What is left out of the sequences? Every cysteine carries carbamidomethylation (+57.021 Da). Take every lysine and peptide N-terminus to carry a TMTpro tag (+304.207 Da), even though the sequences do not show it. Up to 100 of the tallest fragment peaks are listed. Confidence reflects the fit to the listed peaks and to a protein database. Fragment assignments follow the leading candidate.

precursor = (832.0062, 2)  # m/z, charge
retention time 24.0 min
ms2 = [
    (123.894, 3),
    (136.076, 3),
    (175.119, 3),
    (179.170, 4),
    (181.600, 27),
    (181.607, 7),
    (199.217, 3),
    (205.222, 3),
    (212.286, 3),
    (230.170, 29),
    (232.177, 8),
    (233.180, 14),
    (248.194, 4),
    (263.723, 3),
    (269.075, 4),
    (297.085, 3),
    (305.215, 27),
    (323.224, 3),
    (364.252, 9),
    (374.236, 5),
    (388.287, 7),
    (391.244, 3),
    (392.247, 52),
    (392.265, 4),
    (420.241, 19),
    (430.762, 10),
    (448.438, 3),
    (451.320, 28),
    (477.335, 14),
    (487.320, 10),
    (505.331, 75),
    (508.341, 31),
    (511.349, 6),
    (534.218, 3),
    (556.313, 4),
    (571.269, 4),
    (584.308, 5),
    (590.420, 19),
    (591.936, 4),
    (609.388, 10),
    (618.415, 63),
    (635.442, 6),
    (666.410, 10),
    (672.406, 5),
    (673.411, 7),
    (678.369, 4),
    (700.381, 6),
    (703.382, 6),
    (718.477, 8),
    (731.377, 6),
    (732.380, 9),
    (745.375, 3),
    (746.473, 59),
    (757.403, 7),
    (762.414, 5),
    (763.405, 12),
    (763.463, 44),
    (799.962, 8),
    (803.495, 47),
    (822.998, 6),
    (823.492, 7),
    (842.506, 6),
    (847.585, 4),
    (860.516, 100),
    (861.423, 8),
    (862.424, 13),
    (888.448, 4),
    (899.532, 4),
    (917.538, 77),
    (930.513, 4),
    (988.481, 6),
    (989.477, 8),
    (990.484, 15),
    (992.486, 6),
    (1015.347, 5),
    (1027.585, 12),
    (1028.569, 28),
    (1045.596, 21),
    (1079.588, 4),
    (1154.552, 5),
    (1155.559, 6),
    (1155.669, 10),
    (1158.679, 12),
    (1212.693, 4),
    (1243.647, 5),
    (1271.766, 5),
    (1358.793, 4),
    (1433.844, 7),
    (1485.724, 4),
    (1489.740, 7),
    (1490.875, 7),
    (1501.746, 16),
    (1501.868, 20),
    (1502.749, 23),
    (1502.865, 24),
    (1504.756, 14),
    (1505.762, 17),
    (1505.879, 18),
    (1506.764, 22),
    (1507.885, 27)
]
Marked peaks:
ion	m/z
cleaved tag	305.22
a1	364.25
b1	392.25
y6++	430.76
y1	451.32
a2	477.34
b2-H2O	487.32
b2	505.33
y2	508.34
a3	590.42
y3	609.39
b3	618.42
y4	666.41
a4	718.48
b4	746.47
y5	763.46
b5	803.50
parent-H2O++	823.00
parent-NH3++	823.49
y6-H2O	842.51
y6	860.52
y7-H2O	899.53
y7	917.54
y8-H2O	1027.59
y8-NH3	1028.57
y8	1045.60
b9	1155.67
y9	1158.68
b10	1212.69
y10	1271.77
Rank 1: SLIQGPPGTGK
Chance of being right: 99%
Next best: none in contention
Mods: only the fixed ones
Matched intensity: 58%
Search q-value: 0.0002
Taxon: Mus musculus
Observed mass: 1661.998 Da

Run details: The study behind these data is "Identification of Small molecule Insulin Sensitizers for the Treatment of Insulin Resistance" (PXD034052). The sample derives from Mus musculus. Experimental condition: multiplex: pooled TMTpro-16plex channels of mixed experimental conditions. The enzyme used for digestion was trypsin. Instrument = Orbitrap Eclipse; fragmentation = HCD.